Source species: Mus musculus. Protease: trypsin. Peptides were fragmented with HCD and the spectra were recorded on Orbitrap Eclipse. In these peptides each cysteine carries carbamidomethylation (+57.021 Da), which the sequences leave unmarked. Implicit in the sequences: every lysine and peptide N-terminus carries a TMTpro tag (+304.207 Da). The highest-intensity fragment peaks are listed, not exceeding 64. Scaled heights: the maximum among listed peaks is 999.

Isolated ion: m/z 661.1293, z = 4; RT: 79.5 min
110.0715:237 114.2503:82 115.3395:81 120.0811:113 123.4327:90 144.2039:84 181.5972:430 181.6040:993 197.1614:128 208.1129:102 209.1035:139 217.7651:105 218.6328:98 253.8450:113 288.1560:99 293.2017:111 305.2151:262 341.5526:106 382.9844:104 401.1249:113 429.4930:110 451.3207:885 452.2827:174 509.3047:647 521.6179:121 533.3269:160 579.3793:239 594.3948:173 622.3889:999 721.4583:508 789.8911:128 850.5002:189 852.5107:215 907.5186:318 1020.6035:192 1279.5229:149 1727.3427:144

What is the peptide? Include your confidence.
FGIVEGLM(ox)TTVHAITATQK, 0.98

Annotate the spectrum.
110.0715 imm. H
120.0811 imm. F
209.1035 internal-HA
305.2151 whole tag
451.3207 y1
452.2827 b1
509.3047 b2
579.3793 y2
594.3948 a3
622.3889 b3
721.4583 b4
850.5002 b5
852.5107 y5
907.5186 b6
1020.6035 b7

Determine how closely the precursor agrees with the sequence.
Theoretical m/z 661.1274; mass error +2.8 ppm.

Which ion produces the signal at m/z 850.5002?
Identity of m/z 850.5002: b5 - the first 5 residues (FGIVE), charge 1+.